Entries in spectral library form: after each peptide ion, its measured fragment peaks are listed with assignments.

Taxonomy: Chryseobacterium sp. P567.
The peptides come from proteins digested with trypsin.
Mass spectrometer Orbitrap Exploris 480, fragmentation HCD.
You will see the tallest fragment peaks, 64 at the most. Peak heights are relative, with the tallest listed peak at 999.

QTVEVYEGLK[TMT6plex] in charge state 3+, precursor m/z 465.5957
119.049 37
120.081 55
136.076 950 imm(Y)
143.118 129 GL-CO internal
169.060 18
171.113 18 GL internal
173.128 29 TV-CO internal
183.113 20 TV-H2O internal
185.092 20
201.123 59 TV internal
202.077 140
212.103 79 b2-H2O
229.118 101 VE internal
230.113 60 b2
230.170 184 tag ion
235.144 17
245.184 27 y2++
265.118 34 YE-CO internal
266.150 33
284.160 23
293.113 61 YE internal
293.160 20
294.145 78
311.172 56 b3-H2O
312.155 61 b3-NH3
328.186 32 VEV internal
329.182 40 b3
330.165 46 TVE internal
350.134 22 YEG internal
359.250 20 y1-NH3
375.272 43
376.276 999 y1
393.234 18
412.219 20
413.202 19
422.203 24
429.235 23 TVEV internal
440.214 162 b4-H2O
441.195 74 b4-NH3
444.303 19
458.224 148 b4
487.308 22
489.360 151 y2
502.283 17
504.334 35
511.289 24
516.262 20
521.272 26
522.276 76
529.301 28 a5
534.346 22
539.283 126 b5-H2O
539.337 16
540.275 28
545.380 19
546.381 502 y3
557.293 60 b5
615.363 25
647.301 19
652.387 19
657.412 107 y4-H2O
669.344 60
675.423 134 y4
702.347 26 b6-H2O
Estimated confidence: 99%

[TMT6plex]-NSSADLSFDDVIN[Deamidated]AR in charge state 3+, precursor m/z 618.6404
110.071 119
120.081 532 imm(F)
136.076 77
158.092 35 y1-NH3
175.119 155 y1
183.149 44
187.071 30 AD internal
187.108 37
201.123 47 LS internal
202.078 201
207.113 138 SF-CO internal
211.144 30
229.130 25 y2-NH3
230.170 112 tag ion
233.129 39
235.107 63 SF internal
246.156 816 y2
250.637 26
261.124 43
263.103 42 FD internal
277.163 218
298.139 35
344.156 45 y3-NH3
344.214 45 b1
350.135 27 SFD internal
361.183 229 y3
376.276 112
378.129 58 FDD internal
431.245 42 b2
433.296 28
452.731 29
473.327 30
474.267 173 y4
500.266 48 b3-H2O
504.334 24
518.277 120 b3
556.320 58
556.782 40
561.320 32 a4
570.778 57
573.335 124 y5
589.314 159 b4
597.408 47
627.318 26
648.334 27
671.346 59
688.362 141 y6
703.336 28 y13-H2O++
704.341 999 b5
731.378 125
763.357 40
800.387 36
803.389 220 y7
817.424 185 b6
844.460 81
862.425 57
886.446 188 b7-H2O
897.443 83
904.457 128 b7
950.457 104 y8
975.509 41
1003.487 44
1037.491 84 y9
1281.578 43 b10
Estimated confidence: 99%